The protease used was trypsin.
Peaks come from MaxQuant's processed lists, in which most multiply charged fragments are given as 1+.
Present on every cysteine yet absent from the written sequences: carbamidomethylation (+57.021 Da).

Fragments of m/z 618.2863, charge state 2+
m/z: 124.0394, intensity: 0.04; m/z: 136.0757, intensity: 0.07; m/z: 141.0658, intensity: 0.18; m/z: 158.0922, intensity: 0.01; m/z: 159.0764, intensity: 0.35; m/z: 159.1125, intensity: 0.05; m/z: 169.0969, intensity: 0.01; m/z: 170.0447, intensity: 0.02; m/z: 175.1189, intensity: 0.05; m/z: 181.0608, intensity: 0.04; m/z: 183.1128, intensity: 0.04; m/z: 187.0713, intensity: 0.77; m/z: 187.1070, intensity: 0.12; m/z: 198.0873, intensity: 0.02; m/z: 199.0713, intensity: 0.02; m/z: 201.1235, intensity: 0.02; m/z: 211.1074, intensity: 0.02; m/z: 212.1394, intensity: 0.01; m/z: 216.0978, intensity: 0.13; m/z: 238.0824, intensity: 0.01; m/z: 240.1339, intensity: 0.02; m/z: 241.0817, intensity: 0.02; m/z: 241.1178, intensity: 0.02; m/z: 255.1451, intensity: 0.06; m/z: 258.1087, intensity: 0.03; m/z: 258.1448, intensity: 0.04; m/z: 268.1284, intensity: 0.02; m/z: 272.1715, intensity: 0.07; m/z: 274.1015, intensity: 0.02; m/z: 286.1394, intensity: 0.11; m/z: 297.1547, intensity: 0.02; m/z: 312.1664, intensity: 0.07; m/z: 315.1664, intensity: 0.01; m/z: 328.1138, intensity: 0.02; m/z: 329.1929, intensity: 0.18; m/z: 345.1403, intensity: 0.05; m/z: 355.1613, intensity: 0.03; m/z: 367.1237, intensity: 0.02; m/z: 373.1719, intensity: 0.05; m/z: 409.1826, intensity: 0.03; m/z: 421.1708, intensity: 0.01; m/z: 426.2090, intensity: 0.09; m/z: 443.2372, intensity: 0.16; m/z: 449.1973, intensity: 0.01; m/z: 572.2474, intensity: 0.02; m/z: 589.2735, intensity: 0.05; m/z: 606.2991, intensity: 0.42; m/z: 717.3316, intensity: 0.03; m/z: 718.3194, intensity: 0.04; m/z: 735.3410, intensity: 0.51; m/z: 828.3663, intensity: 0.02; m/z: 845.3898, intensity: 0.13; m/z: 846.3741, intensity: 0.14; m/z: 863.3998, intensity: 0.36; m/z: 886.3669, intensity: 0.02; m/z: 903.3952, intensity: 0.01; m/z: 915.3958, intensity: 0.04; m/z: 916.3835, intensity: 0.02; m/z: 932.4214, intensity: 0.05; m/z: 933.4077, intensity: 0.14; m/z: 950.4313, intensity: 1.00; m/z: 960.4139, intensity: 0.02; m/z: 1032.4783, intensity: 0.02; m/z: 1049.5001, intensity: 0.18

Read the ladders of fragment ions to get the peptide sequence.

Neutral precursor mass: 1234.558 Da, from m/z 618.2863 at charge 2+.

y fragments, read from the C-terminus, starting with one water and one proton (19.018):
y1 175.1189: +156.1011 = R
y2 272.1715: +97.0526 = P
y3 329.1929: +57.0214 = G
y4 443.2372: +114.0443 = N
y5 606.2991: +163.0619 = Y
y6 735.3410: +129.0419 = E
y7 863.3998: +128.0588 = Q
y8 950.4313: +87.0315 = S
y9 1049.5001: +99.0688 = V
From the final y ion to the full peptide (MH+): 186.07 = possibly W, or A + D, or E + G

Reading from the N-terminal end, the b series starts at a proton (1.007):
b? 187.0713: +186.0640 = possibly W, or A + D, or E + G
b? 286.1394: +99.0681 = V
b? 373.1719: +87.0325 = S

These steps get as far as (186.0640 Da)VSQEYNGPR, leaving the gaps open.

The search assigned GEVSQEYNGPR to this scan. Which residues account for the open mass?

186.0640 Da is GE, whose residues add up to 186.064.
The whole peptide comes to 1234.558 Da, against 1234.558 measured.

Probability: 0.99
Assigned peaks:
m/z 136.08: imm. Y
m/z 158.09: y1-NH3
m/z 159.08: a2
m/z 159.11: int VS-CO
m/z 169.10: int VS-H2O
m/z 175.12: y1
m/z 187.07: b2
m/z 187.11: int VS
m/z 198.09: int SQ-H2O
m/z 216.10: int SQ
m/z 255.15: y2-NH3
m/z 258.11: int QE
m/z 258.14: a3
m/z 268.13: b3-H2O
m/z 272.17: y2
m/z 286.14: b3
m/z 297.15: int VSQ-H2O
m/z 312.17: y3-NH3
m/z 315.17: int VSQ
m/z 329.19: y3
m/z 345.14: int SQE
m/z 355.16: b4-H2O
m/z 373.17: b4
m/z 421.17: int QEY
m/z 426.21: y4-NH3
m/z 443.24: y4
m/z 589.27: y5-NH3
m/z 606.30: y5
m/z 717.33: y6-H2O
m/z 718.32: y6-NH3
m/z 735.34: y6
m/z 845.39: y7-H2O
m/z 846.37: y7-NH3
m/z 863.40: y7
m/z 932.42: y8-H2O
m/z 933.41: y8-NH3
m/z 950.43: y8
m/z 1032.48: y9-NH3
m/z 1049.50: y9